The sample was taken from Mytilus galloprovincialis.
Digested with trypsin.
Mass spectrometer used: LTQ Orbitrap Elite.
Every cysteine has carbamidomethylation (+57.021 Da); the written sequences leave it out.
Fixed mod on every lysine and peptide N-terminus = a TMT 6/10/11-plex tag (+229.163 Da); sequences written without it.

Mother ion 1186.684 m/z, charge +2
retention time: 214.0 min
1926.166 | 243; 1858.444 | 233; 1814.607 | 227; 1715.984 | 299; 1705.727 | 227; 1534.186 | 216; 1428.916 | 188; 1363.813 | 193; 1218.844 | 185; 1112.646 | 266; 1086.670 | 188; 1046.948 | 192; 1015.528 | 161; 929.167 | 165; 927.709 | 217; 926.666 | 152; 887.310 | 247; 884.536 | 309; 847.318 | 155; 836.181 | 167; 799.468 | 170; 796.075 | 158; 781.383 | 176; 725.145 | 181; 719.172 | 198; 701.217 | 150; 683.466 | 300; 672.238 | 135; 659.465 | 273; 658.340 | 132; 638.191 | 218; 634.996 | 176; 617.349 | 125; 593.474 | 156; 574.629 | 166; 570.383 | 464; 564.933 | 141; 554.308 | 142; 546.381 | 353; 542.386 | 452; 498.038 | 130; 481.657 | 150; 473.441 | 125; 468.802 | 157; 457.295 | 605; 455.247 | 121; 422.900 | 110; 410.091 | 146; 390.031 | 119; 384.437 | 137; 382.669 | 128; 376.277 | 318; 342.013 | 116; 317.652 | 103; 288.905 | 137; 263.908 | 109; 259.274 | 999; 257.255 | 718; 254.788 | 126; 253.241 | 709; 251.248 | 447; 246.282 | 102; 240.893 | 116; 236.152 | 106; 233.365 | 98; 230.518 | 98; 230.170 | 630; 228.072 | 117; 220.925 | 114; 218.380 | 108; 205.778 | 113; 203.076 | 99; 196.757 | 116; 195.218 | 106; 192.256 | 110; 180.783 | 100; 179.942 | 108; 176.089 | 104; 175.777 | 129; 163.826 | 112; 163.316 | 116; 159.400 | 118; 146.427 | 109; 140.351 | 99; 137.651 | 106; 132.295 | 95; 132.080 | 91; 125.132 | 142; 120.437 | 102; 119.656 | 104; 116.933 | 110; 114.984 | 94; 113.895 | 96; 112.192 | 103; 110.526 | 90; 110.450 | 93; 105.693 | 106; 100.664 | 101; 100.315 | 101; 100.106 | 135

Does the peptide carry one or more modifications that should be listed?
None.

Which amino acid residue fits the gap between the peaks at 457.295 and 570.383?
The separation is 113.088, consistent with leucine or isoleucine (L/I) at residue mass 113.084.

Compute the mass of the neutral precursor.
It is 2371.353 Da, since (m/z − 1.00728) × 2 gives that value.

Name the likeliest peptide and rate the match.
LNIISNLDCVNEVIGIK
Confidence in the match: 0.99
Could also be: none

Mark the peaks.
376.277,y1
546.381,y3
659.465,y4
457.295,b2
570.383,b3
683.466,b4
884.536,b6
1112.646,b8
542.386,a3
230.170,whole tag

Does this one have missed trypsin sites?
No.

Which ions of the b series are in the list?
b2, b3, b4, b6 and b8.